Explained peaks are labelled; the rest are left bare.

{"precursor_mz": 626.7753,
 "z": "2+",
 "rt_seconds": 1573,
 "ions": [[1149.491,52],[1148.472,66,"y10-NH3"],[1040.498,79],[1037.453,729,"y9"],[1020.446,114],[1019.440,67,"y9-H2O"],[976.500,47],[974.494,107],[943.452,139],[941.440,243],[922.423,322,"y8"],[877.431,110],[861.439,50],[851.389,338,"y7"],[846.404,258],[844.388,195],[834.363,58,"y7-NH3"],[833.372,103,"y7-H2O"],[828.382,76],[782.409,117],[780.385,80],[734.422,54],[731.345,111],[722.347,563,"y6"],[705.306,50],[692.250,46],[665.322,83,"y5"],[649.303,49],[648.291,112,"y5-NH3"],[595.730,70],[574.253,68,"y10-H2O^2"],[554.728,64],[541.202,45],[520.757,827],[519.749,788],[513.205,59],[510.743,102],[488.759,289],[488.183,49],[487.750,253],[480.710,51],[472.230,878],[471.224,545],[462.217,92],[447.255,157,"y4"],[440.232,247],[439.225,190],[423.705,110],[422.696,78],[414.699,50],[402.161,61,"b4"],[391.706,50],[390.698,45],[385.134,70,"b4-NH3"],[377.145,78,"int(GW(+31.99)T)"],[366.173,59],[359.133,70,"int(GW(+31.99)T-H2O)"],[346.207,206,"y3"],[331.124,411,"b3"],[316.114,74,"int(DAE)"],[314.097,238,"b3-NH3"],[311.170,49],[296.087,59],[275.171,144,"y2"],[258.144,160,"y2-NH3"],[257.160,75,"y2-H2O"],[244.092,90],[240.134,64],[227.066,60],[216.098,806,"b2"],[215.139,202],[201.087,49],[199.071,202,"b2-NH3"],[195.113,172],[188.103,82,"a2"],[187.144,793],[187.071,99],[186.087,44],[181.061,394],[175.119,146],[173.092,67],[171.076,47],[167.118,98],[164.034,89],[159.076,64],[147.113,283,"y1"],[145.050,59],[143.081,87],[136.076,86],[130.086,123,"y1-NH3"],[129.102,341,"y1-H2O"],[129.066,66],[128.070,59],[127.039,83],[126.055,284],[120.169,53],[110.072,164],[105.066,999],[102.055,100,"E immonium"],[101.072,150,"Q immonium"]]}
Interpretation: SQDAEGW(+31.99)TAQK
Match confidence: good
Next best: none
Chemical formula: C51H77N15O22
Mass error: -0.6 ppm
Matched intensity: 36%
Bond coverage: 9 of 10
Organism: Drosophila melanogaster
Order taken from the database: S1-Q2

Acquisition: The sample material stems from Drosophila melanogaster. The protease used was trypsin. Data were collected with HCD fragmentation on Q Exactive.